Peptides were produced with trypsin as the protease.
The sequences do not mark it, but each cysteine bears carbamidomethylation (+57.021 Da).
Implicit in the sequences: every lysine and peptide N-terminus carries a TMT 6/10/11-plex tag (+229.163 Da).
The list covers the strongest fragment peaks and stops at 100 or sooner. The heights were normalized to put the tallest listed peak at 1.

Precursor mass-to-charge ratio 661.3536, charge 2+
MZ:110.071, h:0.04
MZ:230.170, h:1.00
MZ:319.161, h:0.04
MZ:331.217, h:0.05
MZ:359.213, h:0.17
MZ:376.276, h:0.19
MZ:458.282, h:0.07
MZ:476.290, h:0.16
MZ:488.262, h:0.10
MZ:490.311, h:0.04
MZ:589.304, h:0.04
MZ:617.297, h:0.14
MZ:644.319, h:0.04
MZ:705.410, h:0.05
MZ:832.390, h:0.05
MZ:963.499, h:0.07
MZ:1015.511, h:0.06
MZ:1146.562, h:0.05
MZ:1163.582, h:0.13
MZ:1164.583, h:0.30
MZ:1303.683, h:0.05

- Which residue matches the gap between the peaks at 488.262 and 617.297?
  The match is glutamate (E): gap 129.035, residue mass 129.043.

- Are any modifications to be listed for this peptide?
  No, none to report.

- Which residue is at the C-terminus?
  Lysine (K).

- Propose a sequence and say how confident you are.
    EEESQNK (firm, 99%)

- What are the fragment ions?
  230.170  tag ion
331.217  a1
359.213  b1
376.276  y1
488.262  b2
589.304  a3
617.297  b3
705.410  y4
832.390  b5
963.499  y6